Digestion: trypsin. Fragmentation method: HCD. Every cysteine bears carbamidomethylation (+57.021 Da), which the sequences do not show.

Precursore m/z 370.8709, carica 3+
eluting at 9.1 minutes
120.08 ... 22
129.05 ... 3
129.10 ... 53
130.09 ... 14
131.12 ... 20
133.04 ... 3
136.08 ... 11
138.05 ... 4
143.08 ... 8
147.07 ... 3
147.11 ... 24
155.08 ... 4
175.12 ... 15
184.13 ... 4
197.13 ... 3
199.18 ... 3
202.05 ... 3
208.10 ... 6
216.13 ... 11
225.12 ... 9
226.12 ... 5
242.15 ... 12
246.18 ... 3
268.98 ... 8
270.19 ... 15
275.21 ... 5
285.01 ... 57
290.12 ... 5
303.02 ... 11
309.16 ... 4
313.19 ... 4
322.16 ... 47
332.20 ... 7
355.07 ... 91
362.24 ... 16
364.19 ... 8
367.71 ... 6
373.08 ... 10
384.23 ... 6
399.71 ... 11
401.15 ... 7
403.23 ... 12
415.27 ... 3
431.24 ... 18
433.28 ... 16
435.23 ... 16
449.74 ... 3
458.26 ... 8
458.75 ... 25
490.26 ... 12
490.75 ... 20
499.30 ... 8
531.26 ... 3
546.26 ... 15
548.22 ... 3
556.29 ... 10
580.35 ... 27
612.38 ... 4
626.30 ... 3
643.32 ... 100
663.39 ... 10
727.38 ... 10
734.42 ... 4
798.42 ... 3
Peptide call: LQAAM[Oxidation]FASKK
Probability correct: 0.99
Other possibilities: none close
PTMs: oxidation on M5
Formula: C49H83N13O14S
Calculated monoisotopic mass: 1109.5903 Da
Mass error: +0.5 ppm
Share of listed intensity explained: 38%
Bonds covered: 8 of 9
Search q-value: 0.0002
Neutral mass: 1109.591 Da
Assignments:
y1 147.11
y2 275.21
y3 362.24
y4 433.28
y5 580.35
y6 727.38
y6^2+ 364.19
y7 798.42
y7^2+ 399.71
y8^2+ 435.23
b2 242.15
b3 313.19
b4 384.23
b5 531.26
y1-18 129.10
y1-17 130.09
y4-18 415.27
y6-64 663.39
y6-64^2+ 332.20
y7-64 734.42
y7-64^2+ 367.71
y8-64^2+ 403.23
y9-18^2+ 490.26
y9-17^2+ 490.75
b2-17 225.12
int(AAM[Oxidation]) 290.12
immonium F 120.08